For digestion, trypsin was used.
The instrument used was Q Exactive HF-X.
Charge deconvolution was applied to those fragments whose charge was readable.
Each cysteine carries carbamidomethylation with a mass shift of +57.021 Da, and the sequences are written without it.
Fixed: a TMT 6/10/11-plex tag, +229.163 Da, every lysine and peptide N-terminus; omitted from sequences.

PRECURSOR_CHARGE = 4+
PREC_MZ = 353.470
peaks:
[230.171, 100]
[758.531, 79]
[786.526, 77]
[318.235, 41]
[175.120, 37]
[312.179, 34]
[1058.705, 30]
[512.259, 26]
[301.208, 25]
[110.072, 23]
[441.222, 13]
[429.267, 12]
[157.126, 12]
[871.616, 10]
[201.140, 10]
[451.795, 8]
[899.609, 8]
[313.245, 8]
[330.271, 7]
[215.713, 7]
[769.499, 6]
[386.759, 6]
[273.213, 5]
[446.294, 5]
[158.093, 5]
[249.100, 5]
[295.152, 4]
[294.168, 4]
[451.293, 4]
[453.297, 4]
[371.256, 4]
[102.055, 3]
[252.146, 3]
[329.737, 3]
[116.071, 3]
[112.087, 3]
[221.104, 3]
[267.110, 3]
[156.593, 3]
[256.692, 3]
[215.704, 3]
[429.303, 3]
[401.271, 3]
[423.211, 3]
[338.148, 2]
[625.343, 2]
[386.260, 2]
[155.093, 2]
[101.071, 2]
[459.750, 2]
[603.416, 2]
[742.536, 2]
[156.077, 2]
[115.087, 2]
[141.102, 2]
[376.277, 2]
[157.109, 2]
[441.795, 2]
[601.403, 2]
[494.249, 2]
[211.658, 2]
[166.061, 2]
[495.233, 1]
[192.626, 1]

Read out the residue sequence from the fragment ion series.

Precursor m/z = 353.470, charge = 4+, neutral mass = 1409.851 Da.

The y series goes from the C-terminus, and its starting value is water plus a proton (19.018):
y1 175.120: +156.102 = R
y2 312.179: +137.059 = H
y3 441.222: +129.043 = E
y4 512.259: +71.037 = A
y5 625.343: +113.084 = L/I
From the last y ion to the whole peptide (MH+): 785.52 = an unassigned stretch

b series read N-terminus first; origin at a proton (1.007):
b1 301.208: +300.201 = A with the terminal +229.16
b2 429.267: +128.059 = Q
b3 786.526: +357.259 = K(+229.16)
b4 899.609: +113.083 = L/I

Calculated mass 1409.851 Da; matched peptide AQKIAEHR. The masses do not tell L from I, so that choice is not read from the ladders.

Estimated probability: 99%
Annotation: 175.120 y1, 312.179 y2, 156.593 y2^2+, 441.222 y3, 512.259 y4, 625.343 y5, 301.208 b1, 429.267 b2, 786.526 b3, 899.609 b4, 157.109 y1-H2O, 158.093 y1-NH3, 294.168 y2-H2O, 295.152 y2-NH3, 423.211 y3-H2O, 494.249 y4-H2O, 495.233 y4-NH3, 769.499 b3-NH3, 441.795 b4-NH3^2+, 273.213 a1, 401.271 a2, 758.531 a3, 871.616 a4, 249.100 internal-EH-H2O, 267.110 internal-EH, 338.148 internal-AEH, 101.071 imm. Q, 102.055 imm. E, 110.072 imm. H, 112.087 imm. R-NH3, 230.171 tag ion